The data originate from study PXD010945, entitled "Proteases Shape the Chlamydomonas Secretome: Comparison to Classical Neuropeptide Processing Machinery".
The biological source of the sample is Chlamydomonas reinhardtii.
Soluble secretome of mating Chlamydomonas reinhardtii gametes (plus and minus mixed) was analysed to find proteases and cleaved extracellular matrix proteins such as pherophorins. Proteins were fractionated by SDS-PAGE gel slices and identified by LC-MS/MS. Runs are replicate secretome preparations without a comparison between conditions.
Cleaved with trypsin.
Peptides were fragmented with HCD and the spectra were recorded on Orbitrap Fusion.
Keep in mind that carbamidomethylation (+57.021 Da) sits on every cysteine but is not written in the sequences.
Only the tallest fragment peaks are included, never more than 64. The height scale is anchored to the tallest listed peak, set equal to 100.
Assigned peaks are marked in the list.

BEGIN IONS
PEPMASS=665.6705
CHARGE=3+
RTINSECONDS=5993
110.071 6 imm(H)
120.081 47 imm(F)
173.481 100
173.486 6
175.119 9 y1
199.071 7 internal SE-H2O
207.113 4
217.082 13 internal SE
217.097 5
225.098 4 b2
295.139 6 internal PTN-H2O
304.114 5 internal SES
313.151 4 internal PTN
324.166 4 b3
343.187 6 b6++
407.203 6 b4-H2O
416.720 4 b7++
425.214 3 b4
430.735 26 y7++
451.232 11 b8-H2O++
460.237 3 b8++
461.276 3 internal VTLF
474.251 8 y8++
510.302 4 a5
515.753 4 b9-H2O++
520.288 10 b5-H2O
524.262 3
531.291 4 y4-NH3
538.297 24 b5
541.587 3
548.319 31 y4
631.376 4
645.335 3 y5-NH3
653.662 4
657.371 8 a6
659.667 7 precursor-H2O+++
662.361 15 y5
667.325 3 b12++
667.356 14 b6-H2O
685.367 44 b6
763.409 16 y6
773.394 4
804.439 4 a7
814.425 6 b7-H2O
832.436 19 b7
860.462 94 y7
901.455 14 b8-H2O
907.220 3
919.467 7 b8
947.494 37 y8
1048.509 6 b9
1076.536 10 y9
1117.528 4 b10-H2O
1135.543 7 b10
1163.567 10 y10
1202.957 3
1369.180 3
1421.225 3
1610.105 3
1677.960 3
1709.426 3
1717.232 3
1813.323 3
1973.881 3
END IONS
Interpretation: HSVTLFFSESPTNPYLR
ID confidence: near certain, 99%
Modifications: none
Calculated mass: 1993.9898 Da
Precursor error: -0.1 ppm
Matched intensity: 78%
Backbone bonds with an ion: 13 of 16
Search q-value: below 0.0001
Observed mass: 1993.990 Da